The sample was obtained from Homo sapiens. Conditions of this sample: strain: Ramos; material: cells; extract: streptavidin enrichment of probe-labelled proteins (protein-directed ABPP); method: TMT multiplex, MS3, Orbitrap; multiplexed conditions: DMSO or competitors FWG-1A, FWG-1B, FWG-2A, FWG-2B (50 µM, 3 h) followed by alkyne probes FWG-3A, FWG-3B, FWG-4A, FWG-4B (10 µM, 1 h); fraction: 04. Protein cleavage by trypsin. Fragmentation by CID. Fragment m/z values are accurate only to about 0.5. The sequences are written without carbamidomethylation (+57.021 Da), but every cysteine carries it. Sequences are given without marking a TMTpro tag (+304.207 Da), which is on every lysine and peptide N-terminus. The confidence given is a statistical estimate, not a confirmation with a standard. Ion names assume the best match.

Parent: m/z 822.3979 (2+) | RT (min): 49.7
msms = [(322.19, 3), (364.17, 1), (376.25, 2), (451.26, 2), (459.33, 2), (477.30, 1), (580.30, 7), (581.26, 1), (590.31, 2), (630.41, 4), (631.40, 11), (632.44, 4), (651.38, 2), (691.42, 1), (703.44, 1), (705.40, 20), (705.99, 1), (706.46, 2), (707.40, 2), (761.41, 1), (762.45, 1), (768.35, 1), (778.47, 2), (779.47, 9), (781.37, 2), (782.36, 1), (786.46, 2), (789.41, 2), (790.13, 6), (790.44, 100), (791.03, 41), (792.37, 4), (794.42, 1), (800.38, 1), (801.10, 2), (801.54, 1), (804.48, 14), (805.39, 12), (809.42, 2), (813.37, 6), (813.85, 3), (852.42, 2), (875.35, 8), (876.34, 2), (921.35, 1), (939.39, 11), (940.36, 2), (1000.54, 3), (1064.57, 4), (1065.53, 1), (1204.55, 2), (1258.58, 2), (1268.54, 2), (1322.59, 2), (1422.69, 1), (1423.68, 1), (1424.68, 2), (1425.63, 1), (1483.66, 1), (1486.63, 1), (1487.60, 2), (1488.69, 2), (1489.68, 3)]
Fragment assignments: y2 at 322.19; y3 at 451.26; y4 at 580.30; y6 at 792.37; y7 at 939.39; b1 at 376.25; b4 at 705.40; b5 at 852.42; b7 at 1064.57; b9 at 1322.59; parent-H2O 2+ at 813.37; y4 M+1 at 581.26; y7 M+1 at 940.36; b7 M+1 at 1065.53
Peptide call: ATLDM[Oxidation]PDEEFR
Chance of being right: 99%
Formula: C64[13C]7H111N15[15N]2O25S
Precursor error: -1.3 ppm
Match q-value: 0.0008
Protein match: UPF0488 protein C8orf33 (C8orf33, Q9H7E9)
Precursor neutral mass: 1642.781 Da
Residues the ladder does not order: T2-D4, P6-D7, F10-R11